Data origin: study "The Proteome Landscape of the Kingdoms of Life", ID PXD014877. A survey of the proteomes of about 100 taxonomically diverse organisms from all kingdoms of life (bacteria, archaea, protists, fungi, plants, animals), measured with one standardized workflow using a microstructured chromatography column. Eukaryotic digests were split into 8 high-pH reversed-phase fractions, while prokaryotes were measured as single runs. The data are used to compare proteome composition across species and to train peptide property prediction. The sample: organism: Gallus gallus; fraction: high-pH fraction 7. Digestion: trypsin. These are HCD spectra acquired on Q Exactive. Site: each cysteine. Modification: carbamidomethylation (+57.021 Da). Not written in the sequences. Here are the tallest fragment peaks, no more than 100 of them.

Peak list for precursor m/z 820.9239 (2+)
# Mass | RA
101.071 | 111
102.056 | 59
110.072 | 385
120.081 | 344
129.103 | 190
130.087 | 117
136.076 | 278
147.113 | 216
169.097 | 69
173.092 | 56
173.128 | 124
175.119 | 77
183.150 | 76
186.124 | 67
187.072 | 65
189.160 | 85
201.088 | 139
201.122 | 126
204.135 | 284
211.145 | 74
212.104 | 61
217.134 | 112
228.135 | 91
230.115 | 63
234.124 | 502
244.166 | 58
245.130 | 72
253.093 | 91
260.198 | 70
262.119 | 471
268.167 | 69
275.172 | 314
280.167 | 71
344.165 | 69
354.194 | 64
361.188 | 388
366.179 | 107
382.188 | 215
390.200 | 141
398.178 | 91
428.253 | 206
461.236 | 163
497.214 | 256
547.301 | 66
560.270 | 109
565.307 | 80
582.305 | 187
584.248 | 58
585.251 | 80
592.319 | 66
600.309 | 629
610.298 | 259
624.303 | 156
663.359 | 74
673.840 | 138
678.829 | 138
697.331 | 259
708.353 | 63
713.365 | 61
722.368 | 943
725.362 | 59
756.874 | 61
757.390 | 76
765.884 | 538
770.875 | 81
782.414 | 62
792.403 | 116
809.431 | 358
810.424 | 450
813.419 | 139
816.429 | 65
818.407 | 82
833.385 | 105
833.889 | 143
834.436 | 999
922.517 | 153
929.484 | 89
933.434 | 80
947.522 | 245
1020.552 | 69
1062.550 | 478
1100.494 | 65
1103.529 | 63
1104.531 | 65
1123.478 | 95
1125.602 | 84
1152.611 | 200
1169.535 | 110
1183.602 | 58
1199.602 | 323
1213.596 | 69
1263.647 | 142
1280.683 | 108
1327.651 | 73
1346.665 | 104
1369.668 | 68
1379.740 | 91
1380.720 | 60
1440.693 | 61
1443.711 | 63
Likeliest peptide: NFVQTELPFHPLAQ
ID confidence: 99%
PTMs: none
Formula: C77H113N19O21
Theoretical neutral mass: 1639.8358 Da
Error: -1.6 ppm
Share of listed intensity explained: 27%
Taxon: Gallus gallus
Cleavage: one end was not made by the enzyme
Residues the ladder does not order: N1-F2, T5-E6, P11-Q14
Fragment ions:
y4	428.253
y5	565.307
y7	809.431
y8	922.517
y10	1152.611
y11	1280.683
y12	1379.740
b2	262.119
b3	361.188
b8	929.484
b10	1213.596
y2-NH3	201.088
y7-NH3	792.403
y11-NH3	1263.647
b3-NH3	344.165
a2	234.124
internal-PFH	382.188
internal-PFHPLA	663.359
imm Q	101.071
imm E	102.056
imm H	110.072
imm F	120.081